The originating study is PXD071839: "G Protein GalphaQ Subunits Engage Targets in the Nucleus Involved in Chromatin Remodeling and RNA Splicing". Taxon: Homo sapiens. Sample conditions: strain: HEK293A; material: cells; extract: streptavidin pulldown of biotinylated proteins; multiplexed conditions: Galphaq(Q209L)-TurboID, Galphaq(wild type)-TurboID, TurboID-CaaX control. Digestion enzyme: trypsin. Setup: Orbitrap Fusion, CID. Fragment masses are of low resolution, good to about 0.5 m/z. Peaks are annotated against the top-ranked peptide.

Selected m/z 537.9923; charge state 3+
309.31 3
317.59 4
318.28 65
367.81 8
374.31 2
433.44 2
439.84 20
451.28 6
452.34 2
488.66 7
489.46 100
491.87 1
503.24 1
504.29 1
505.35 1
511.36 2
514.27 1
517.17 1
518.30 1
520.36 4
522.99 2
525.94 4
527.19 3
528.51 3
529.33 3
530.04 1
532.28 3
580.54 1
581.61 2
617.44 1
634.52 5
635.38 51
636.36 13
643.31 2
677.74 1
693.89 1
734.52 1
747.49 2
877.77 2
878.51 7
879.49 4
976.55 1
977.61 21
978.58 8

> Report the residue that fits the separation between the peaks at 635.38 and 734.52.
Observed difference: 99.14. Matching residue: valine (V). Residue mass: 99.07.

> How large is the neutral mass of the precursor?
Take the m/z, subtract 1.00728, multiply what remains by 3, and you get 1610.955 Da.

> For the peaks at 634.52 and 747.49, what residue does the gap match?
A residue mass of 113.08, that of leucine or isoleucine (L/I), matches the observed gap of 112.97.

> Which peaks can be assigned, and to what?
y3 2+ 318.28, y4 2+ 367.81, b5 2+ 439.84, y1 451.28, y1 13C 452.34, b6 2+ 489.46, y2-H2O 520.36, b8 2+ 581.61, b3 634.52, y3 635.38, y3 13C 636.36, y4 734.52, b4 747.49, b5 878.51, b5 13C 879.49, b6 977.61

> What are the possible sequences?
(tmtpro)-VETLMVPSK(tmtpro) [very strong]